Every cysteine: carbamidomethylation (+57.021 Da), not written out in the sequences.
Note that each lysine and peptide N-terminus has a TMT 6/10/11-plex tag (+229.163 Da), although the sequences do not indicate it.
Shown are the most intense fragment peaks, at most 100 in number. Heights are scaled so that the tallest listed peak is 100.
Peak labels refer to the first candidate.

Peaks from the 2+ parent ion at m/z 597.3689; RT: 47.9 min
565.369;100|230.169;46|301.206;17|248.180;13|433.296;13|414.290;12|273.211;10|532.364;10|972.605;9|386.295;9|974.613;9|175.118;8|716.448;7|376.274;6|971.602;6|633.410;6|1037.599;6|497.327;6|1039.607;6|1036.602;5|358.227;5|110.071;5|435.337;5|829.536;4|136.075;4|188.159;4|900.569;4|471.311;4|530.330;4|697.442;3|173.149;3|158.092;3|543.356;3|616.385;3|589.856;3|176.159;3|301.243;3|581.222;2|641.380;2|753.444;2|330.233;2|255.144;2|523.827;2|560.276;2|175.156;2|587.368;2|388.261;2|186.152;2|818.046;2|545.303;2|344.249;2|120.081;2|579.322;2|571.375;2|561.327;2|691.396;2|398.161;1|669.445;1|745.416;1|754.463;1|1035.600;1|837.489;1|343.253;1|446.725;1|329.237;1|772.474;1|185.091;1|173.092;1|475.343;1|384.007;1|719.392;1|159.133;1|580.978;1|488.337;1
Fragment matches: y1 = 376.274; y2 = 433.296; y3 = 532.364; y4 = 633.410; b1 = 301.206; b2 = 414.290; b3 = 561.327; y4-NH3 = 616.385; y5-CH4SO = 716.448; y6-CH4SO = 829.536; b3-CH4SO = 497.327; b5-CH4SO = 697.442; b6-CH4SO = 754.463; a1 = 273.211; a2 = 386.295; parent-CH4SO++ = 565.369; tag ion = 230.169
Potential peptides:
1) ALM[Oxidation]TVGK - 0.99
Formula: C47[13C]8H98N10[15N]2O14S
Precursor error: -1.9 ppm
From protein: Asparagine--tRNA ligase, cytoplasmic (Nars1, Q8BP47)
Organism: Mus musculus
Order taken from the database: none

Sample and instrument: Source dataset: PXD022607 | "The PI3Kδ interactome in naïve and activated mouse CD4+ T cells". Source species: Mus musculus. Conditions of this sample: material: CD4+ T cell blasts; extract: streptavidin affinity purification; mixed: p110δ-AviTag vs control pull-down, unstimulated vs TCR-stimulated. Proteins were subjected to digestion with trypsin. Mass spectrometer: Q Exactive Plus. Fragmentation method: HCD.